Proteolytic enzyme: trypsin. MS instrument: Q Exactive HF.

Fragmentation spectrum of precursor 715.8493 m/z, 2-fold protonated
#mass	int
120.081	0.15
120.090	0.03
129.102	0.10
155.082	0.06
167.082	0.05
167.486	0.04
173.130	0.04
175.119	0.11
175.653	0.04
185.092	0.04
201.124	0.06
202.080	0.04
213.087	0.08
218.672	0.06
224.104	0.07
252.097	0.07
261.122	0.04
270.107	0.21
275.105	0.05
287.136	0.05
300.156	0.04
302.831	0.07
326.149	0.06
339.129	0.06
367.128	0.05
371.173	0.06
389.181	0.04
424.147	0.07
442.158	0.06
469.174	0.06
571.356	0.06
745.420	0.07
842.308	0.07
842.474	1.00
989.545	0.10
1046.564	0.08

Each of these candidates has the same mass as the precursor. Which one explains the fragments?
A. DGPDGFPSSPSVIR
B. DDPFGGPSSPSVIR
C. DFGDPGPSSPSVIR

The answer is A, DGPDGFPSSPSVIR. Count the b and y ions that match: 8 for A, 4 for B and 4 for C.

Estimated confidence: 99%
Matched peaks: F immonium (120.081), int(GP) (155.082), int(PS-H2O) (167.082), y1+ (175.119), int(PS) (185.092), int(PD) (213.087), b3-H2O+ (252.097), b3+ (270.107), b4-H2O+ (367.128), int(GFPS) (389.181), b5-H2O+ (424.147), b5+ (442.158), y5+ (571.356), y7+ (745.420), y8+ (842.474), y9+ (989.545), y10+ (1046.564)